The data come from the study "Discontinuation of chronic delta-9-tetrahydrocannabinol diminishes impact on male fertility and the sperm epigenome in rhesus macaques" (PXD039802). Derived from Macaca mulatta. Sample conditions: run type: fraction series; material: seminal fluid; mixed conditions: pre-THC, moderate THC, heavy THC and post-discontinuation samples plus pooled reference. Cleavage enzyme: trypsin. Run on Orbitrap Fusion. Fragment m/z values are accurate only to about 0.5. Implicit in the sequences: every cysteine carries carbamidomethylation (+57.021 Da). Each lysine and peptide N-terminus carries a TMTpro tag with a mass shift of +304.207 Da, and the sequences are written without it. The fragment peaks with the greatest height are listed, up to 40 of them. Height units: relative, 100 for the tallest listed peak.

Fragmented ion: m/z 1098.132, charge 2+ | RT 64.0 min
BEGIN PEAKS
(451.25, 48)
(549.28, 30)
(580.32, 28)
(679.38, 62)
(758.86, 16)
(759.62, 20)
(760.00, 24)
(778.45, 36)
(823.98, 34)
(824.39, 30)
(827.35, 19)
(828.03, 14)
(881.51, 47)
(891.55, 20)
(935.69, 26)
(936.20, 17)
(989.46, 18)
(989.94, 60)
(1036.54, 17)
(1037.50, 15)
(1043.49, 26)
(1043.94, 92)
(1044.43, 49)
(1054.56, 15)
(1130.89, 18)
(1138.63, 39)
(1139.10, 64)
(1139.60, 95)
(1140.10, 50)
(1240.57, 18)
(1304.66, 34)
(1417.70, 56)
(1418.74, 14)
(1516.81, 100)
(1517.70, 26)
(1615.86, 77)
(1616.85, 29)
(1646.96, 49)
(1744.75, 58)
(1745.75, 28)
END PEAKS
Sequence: EDCKYIVVEK
P(correct): 0.99
Modified residues: only the fixed ones; Elemental formula: C80[13C]21H166N16[15N]6O28S; Share of listed intensity explained: 49%
What each peak is:
451.25,y1+
549.28,b2+
580.32,y2+
679.38,y3+
758.86,b7++
778.45,y4+
823.98,y8++
881.51,y9++
891.55,y5+
1036.54,y6-H2O+
1054.56,y6+
1304.66,b5+
1417.70,b6+
1418.74,b6+ M+1
1516.81,b7+
1517.70,b7+ M+1
1615.86,b8+
1616.85,b8+ M+1
1646.96,y8+